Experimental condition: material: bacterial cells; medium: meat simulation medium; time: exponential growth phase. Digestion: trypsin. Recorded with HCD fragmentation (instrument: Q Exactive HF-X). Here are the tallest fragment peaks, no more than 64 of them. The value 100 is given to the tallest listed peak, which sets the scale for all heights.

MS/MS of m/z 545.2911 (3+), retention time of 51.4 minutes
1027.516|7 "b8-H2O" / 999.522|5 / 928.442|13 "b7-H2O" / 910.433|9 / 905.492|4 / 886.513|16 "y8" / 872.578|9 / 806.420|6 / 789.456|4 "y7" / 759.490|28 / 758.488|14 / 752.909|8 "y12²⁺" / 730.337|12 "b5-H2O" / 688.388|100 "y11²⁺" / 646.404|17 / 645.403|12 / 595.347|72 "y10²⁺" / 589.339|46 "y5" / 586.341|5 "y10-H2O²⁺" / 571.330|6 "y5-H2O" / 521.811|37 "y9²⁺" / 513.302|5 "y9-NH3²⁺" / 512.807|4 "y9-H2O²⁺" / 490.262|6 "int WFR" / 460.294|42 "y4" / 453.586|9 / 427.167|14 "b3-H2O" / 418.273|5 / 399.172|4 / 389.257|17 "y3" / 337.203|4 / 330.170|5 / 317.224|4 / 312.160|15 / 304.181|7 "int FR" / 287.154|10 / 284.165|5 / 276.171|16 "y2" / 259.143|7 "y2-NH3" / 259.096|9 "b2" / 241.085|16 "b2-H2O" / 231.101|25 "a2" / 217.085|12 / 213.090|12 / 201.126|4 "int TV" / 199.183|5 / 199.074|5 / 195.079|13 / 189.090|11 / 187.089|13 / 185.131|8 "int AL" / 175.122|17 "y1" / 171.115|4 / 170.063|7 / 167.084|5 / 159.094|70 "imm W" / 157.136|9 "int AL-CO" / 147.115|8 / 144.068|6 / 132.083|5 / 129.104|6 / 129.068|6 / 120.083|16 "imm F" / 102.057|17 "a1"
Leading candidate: EEWFRPTVEALTR
Confidence in the match: almost certain, 99%
Competing matches: none
Precursor error: +15.6 ppm
Bond coverage: 11 of 12
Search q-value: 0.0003
Protein match: Glycine--tRNA ligase beta subunit (glyS, A0A1D2LCX4)
Position in protein: 576-588
Species: Brochothrix thermosphacta
Residues whose order the peaks leave open: T7-V8
Probably mixed in: DTILNITAVK [z=2] - y1 147.115, b2 217.085, y3 317.224, b3 330.170, y4 418.273, y6 645.403, y7 758.488